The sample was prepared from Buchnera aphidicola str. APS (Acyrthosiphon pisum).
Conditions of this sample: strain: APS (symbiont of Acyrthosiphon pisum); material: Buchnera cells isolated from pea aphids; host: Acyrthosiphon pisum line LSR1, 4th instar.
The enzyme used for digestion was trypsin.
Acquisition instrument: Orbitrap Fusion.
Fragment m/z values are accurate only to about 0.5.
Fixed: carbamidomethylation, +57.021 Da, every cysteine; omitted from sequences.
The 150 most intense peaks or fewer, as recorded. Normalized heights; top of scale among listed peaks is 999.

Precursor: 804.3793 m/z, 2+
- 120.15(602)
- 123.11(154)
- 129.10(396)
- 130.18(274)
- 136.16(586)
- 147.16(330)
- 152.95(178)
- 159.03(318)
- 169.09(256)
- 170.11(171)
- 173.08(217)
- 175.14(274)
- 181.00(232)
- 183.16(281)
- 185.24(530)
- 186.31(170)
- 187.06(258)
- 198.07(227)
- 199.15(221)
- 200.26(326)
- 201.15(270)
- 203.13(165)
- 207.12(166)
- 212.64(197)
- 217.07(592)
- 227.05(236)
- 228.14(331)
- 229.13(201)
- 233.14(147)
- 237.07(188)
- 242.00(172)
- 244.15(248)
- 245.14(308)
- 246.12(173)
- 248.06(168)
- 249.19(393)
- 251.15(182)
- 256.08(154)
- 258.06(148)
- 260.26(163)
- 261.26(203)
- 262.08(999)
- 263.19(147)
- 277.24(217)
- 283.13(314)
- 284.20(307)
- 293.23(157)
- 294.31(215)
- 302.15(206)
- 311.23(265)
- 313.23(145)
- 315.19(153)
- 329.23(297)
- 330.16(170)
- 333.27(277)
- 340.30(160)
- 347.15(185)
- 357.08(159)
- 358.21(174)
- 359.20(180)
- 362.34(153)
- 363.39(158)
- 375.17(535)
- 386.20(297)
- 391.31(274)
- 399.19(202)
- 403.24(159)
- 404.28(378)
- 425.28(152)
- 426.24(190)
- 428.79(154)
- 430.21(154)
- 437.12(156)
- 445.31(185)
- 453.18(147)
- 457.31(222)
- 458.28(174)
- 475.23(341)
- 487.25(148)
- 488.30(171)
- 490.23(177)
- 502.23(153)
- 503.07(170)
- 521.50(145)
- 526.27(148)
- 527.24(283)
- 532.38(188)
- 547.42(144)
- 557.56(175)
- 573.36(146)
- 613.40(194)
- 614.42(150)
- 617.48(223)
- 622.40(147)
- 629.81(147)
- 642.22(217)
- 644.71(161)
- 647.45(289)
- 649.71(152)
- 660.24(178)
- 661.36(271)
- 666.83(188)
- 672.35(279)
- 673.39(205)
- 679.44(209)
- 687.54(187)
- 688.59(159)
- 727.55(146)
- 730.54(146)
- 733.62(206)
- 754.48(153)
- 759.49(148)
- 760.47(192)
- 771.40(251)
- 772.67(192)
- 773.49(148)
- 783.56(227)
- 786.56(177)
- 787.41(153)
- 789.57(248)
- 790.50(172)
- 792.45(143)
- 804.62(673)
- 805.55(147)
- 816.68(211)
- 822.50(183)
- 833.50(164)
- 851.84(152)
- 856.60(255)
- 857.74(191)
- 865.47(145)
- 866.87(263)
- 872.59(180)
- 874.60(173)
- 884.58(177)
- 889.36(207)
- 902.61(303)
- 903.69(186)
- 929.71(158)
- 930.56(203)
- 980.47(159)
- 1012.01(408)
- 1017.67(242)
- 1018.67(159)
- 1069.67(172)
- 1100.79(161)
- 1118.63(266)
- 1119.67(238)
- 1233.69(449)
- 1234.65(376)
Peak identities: 147.16 (y1), 333.27 (y2), 404.28 (y3), 475.23 (y4), 661.36 (y5), 902.61 (y7), 1118.63 (y9), 1233.69 (y10), 262.08 (b2), 375.17 (b3), 490.23 (b4), 129.10 (y1-H2O), 315.19 (y2-H2O), 457.31 (y4-H2O), 244.15 (b2-H2O), 245.14 (b2-NH3), 358.21 (b3-NH3), 573.36 (b5-H2O), 120.15 (a1), 347.15 (a3), 159.03 (Imm-W), 903.69 (y7 M+1), 1119.67 (y9 M+1), 1234.65 (y10 M+1)
Top candidate: M(ox)NIDTDIQWAAWK - very strong
Molecular formula: C72H106N18O22S
Share of listed intensity explained: 23%
Cleavages seen: 9 of 12
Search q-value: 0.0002
Protein match: Fructose-bisphosphate aldolase class 2 (fbaA, P57526)
Measured neutral mass: 1606.744 Da
Stretches of unproven order: M1-N2, T5-D6, I7-Q8